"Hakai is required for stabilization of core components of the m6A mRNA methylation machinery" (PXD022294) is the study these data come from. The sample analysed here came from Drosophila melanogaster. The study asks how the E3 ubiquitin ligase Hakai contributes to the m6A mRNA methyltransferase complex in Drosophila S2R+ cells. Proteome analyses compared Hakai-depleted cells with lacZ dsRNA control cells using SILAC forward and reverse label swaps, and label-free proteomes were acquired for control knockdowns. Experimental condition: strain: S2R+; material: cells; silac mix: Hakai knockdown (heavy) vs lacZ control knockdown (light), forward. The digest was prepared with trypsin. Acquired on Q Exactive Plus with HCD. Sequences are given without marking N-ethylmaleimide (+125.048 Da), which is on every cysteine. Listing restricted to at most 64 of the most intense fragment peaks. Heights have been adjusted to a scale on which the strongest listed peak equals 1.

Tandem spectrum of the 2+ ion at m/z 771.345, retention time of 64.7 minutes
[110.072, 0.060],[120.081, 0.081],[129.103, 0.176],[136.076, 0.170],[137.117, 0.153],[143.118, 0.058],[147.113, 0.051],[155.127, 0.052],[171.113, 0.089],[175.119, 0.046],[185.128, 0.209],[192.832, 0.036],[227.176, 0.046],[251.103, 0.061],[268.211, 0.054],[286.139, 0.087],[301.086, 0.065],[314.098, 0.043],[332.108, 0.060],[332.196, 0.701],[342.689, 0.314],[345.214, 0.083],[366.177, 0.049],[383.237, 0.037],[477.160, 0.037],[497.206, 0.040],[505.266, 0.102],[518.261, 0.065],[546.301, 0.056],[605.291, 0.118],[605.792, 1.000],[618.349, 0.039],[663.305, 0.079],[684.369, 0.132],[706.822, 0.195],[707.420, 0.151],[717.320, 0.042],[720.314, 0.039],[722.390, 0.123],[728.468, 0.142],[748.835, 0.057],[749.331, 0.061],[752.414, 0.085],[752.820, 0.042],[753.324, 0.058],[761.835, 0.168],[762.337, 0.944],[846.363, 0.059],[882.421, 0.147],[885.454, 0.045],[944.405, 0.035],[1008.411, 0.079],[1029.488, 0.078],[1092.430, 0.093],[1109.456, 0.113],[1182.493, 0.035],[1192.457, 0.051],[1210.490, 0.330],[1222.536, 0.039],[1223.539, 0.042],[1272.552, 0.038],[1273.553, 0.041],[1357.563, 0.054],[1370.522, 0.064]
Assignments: y1 (185.128), y2 (332.196), y4 (518.261), y5 (684.369), y9²⁺ (605.792), y10²⁺ (663.305), y11²⁺ (706.822), b3 (332.108), b10 (1210.490), b11 (1357.563), b3-H2O (314.098), b4-H2O (477.160), a10 (1182.493), prec-H2O²⁺ (762.337), imm(F) (120.081), imm(Y) (136.076)
Ranked matches:
1) ESDYFTDR(+10.01)GEFR(+10.01) (0.99)
Modifications: a heavy SILAC label on R8 and a heavy SILAC label on R12
Monoisotopic mass: 1540.6697 Da
Source protein: dolichyl-diphosphooligosaccharide--protein glycotransferase (Stt3B, Q7KN63)
Position in protein: 667-678
Protein's organism: Drosophila melanogaster
Observed mass: 1540.675 Da